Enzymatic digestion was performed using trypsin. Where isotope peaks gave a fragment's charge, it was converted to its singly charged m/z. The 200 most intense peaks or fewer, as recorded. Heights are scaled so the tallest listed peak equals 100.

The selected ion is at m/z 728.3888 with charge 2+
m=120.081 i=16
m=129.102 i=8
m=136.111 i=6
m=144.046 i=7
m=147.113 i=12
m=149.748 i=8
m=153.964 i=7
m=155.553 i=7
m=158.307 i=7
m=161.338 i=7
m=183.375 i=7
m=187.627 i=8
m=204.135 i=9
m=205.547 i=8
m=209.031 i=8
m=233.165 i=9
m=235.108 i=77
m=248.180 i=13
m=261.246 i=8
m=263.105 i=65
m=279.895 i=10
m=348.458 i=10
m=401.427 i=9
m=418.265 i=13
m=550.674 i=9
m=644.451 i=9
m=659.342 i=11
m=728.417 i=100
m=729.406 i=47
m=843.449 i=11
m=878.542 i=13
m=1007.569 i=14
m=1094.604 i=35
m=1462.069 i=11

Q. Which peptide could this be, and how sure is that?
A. DFVSEAYLLTLGK
Confidence: 99%

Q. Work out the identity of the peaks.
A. 235.108 a2, 263.105 b2, 1094.604 y10, 120.081 immonium F, 1007.569 y9, 878.542 y8, 418.265 y4, 147.113 y1, 204.135 y2, 129.102 y1-H2O

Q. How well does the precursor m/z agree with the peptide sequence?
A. That is an error of -1.8 ppm, since the calculated m/z is 728.3901.